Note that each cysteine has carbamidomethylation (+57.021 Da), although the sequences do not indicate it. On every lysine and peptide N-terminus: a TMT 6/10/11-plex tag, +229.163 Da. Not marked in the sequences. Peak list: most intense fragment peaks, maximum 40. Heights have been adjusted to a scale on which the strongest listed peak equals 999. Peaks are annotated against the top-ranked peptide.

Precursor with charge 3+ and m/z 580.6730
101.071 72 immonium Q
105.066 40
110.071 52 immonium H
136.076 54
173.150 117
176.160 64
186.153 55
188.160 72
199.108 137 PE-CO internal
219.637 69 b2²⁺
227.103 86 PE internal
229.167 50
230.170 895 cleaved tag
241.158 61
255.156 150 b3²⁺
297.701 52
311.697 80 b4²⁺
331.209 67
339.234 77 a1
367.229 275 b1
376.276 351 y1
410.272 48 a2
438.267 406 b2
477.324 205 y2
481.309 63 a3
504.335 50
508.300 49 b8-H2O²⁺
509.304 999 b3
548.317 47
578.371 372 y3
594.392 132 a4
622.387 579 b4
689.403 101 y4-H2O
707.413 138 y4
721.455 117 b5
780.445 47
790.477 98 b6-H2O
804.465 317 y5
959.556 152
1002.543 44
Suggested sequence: HAALVSQPETTK (prob. 99%)
Modifications: only the fixed ones | Chemical formula: C71[13C]8H132N18[15N]2O23 | Explained intensity: 86% | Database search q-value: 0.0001 | From protein: Microtubule-associated protein 2 (MAP2, P11137) | Residues: 194-205 | Measured neutral mass: 1738.997 Da | Stretches of unproven order: S6-Q7

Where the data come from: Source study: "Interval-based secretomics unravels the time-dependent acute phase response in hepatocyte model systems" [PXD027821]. Species of origin: Homo sapiens. The sample: material: secretome (cell culture supernatant). The proteins were cleaved with trypsin. These spectra were measured on Q Exactive.